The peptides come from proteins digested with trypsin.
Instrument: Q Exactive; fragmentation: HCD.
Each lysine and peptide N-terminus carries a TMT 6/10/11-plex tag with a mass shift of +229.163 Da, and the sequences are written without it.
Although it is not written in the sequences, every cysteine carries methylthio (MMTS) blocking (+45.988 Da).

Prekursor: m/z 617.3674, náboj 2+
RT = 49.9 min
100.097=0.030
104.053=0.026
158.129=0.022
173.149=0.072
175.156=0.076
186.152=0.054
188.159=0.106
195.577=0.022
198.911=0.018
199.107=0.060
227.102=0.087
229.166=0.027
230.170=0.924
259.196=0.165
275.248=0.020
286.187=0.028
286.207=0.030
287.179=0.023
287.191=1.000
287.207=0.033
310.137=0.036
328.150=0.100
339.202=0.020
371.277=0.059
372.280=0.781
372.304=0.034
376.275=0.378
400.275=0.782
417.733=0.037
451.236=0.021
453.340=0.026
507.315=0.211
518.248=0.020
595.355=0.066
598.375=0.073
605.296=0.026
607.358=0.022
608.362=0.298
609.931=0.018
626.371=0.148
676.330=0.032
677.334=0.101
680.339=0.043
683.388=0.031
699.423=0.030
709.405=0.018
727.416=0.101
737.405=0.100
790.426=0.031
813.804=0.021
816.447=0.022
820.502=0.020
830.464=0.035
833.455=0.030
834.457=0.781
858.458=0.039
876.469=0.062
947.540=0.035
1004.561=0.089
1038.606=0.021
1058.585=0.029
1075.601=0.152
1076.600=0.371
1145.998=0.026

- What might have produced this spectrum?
  1. GLPETMK (prob. 99%)

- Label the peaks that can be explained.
  376.275 -> y_1, 507.315 -> y_2, 608.362 -> y_3, 737.405 -> y_4, 834.457 -> y_5, 417.733 -> y_5++, 947.540 -> y_6, 287.191 -> b_1, 400.275 -> b_2, 626.371 -> b_4, 727.416 -> b_5, 858.458 -> b_6, 816.447 -> y_5-H2O, 709.405 -> b_5-H2O, 259.196 -> a_1, 372.280 -> a_2, 598.375 -> a_4, 699.423 -> a_5, 830.464 -> a_6, 199.107 -> internal PE-CO, 227.102 -> internal PE, 310.137 -> internal PET-H2O, 328.150 -> internal PET, 104.053 -> immonium M, 230.170 -> whole tag